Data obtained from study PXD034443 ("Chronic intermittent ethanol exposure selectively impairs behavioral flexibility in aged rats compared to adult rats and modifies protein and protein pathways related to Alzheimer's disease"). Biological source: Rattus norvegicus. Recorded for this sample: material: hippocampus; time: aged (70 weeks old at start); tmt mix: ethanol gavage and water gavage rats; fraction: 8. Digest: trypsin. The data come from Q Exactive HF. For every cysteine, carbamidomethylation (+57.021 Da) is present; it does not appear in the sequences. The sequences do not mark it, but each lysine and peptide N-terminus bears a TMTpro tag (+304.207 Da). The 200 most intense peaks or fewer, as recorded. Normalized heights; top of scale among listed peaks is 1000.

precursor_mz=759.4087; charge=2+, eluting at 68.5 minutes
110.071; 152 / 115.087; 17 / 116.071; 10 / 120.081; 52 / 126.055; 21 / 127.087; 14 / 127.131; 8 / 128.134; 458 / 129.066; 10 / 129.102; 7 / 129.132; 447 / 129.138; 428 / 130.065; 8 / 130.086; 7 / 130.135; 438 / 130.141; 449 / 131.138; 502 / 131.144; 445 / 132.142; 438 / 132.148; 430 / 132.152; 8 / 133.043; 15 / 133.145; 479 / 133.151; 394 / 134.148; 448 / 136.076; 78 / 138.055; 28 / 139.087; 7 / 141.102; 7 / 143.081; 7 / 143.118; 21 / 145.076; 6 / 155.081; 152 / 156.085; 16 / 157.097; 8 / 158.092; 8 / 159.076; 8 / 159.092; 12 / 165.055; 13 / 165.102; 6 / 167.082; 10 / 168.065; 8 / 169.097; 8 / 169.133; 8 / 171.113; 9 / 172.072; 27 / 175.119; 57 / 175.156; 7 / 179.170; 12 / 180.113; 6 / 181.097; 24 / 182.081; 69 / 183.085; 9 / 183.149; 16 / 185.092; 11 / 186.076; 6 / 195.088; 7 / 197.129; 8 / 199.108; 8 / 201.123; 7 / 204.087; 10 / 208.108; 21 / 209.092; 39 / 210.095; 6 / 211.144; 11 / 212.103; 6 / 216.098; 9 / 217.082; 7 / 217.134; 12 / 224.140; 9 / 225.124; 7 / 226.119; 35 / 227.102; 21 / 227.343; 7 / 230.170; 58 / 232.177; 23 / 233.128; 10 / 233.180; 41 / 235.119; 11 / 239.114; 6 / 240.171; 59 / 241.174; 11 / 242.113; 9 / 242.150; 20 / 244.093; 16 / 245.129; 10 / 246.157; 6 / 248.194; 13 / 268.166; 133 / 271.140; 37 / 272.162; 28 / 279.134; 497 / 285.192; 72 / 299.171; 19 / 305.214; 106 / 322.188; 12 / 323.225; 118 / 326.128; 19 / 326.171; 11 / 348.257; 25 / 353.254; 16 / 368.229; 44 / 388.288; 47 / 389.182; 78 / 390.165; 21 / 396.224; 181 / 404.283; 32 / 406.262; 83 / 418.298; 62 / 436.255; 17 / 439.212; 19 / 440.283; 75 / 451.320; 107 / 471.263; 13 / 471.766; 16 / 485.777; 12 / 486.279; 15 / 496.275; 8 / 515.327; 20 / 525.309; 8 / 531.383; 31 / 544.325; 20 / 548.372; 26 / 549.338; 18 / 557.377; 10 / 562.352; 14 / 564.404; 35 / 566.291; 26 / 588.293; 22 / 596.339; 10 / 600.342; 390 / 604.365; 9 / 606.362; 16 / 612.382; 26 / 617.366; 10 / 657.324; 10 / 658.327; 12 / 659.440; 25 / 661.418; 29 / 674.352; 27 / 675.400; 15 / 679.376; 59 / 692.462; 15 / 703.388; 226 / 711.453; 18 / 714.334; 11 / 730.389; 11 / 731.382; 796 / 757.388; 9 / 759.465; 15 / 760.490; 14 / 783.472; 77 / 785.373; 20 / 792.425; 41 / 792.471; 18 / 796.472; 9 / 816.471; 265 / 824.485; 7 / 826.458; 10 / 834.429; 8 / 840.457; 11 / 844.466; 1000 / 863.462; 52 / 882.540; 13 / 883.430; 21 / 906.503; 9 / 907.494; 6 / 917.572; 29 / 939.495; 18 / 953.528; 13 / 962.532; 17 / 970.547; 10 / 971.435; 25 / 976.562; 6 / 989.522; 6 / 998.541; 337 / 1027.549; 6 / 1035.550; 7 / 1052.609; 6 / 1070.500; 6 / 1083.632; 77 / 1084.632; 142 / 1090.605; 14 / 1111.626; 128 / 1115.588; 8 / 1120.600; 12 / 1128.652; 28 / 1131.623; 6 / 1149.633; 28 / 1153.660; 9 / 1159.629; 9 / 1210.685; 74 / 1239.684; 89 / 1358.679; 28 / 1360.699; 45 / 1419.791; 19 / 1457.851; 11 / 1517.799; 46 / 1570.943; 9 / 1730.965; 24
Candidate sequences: {"THGMLPGLQPY": "99%"}
Elemental formula: C63[13C]7H109N15[15N]2O18S
Peptide ends: one end was not made by the enzyme
Peak assignments: 844.47 b5, 731.38 b4, 131.14 tag reporter, 279.13 y2, 133.15 tag reporter, 128.13 tag reporter, 130.14 tag reporter, 134.15 tag reporter, 129.13 tag reporter, 131.14 tag reporter, 130.14 tag reporter, 132.14 tag reporter, 132.15 tag reporter, 129.14 tag reporter, 133.15 tag reporter, 600.34 b3, 998.54 b7, 816.47 a5, 703.39 a4, 396.22 internal PGLQ, 110.07 imm(H), 155.08 internal PG, 268.17 internal LPG, 1111.63 b8, 305.21 whole tag, 1239.68 b9, 406.26 b1, 389.18 y3-18, 136.08 imm(Y), 1083.63 a8, 182.08 y1, 226.12 internal QP, 674.35 y6, 390.17 y3-17, 143.12 internal GL-28, 515.33 a2, 242.15 internal LQ, 299.17 internal GLQ, 439.21 internal HGML, 326.13 internal HGM, 156.09 internal PG 13C, 183.15 internal LP-28, 127.09 internal PG-28, 471.26 b6^2+, 211.14 internal LP, 657.32 y6-17, 826.46 b5-18, 970.55 a7, 171.11 internal GL, 183.09 y1 13C, 127.13 tag reporter, 525.31 b2-18, 132.15 tag reporter, 195.09 internal HG